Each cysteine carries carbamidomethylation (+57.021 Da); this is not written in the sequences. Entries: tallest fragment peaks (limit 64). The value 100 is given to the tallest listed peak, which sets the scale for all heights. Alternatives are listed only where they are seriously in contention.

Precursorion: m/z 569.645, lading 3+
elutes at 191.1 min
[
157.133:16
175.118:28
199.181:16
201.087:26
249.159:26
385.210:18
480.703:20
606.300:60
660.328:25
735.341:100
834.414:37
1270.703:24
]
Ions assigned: {"735.341": "y6", "606.300": "y5", "834.414": "y7", "175.118": "y1", "201.087": "internal AE", "249.159": "a2", "385.210": "internal LAEA"}
Candidate peptides:
1. YLVLAEALVESCLAR - probable
Mods: only the fixed ones
Calculated mass: 1705.9073 Da
Cleavages seen: 4 of 14
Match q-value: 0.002
Protein: Isoleucine--tRNA ligase (ileS, Q9HVM4)
Observed mass: 1705.913 Da
Stretches of unproven order: Y1-L8, S11-A14

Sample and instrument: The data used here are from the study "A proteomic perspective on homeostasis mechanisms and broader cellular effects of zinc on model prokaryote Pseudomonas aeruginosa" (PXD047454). The origin of the sample is Pseudomonas aeruginosa PAO1. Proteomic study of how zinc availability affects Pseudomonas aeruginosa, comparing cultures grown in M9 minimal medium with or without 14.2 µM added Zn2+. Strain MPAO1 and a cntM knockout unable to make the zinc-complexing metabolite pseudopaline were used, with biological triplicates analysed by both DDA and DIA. Recorded for this sample: material: cells; medium: M9 minimal medium; time: 16 h (mid-log phase). The protease used was trypsin. The mass spectrometer was Q Exactive.